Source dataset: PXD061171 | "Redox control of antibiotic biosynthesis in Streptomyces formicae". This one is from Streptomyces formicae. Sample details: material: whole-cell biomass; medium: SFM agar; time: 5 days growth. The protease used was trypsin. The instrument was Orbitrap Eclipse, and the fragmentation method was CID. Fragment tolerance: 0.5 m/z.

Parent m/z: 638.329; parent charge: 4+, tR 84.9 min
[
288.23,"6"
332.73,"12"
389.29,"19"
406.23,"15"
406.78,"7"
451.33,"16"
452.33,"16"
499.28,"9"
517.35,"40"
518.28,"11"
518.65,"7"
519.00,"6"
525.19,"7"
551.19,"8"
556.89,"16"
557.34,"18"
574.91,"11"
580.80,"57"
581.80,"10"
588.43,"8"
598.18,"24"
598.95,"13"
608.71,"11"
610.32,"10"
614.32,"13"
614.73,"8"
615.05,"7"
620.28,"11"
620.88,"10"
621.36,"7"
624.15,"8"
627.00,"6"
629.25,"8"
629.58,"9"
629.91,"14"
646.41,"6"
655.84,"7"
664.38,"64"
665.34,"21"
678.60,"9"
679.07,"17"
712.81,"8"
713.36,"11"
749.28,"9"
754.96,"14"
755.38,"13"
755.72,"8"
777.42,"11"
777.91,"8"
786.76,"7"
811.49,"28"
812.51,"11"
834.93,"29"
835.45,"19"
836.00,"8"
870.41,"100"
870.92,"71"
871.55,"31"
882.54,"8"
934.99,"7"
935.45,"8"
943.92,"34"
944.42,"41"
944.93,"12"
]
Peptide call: [+304.2071]-EGLNQHVLDNEDAFFQTLR
Chance of being right: 99%
Elemental formula: C106[13C]7H173N29[15N]2O36 | Calculated mass: 2549.2835 Da | Bond coverage: 10 of 18 | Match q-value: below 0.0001 | Observed mass: 2549.287 Da
Peak identities: 288.23 -> y2, 389.29 -> y3, 406.23 -> a1 or y6 2+, 499.28 -> y4-H2O or y8 2+, 517.35 -> y4, 518.28 -> y4 isotope, 620.88 -> y10 2+, 646.41 -> y5-H2O, 655.84 -> b9 2+, 664.38 -> y5, 665.34 -> y5 isotope, 678.60 -> y11 2+, 712.81 -> b10 2+, 777.42 -> b11 2+, 811.49 -> y6, 812.51 -> y6 isotope, 834.93 -> b12 2+, 870.41 -> b13 2+, 882.54 -> y7, 934.99 -> b14-H2O 2+, 944.42 -> b14 2+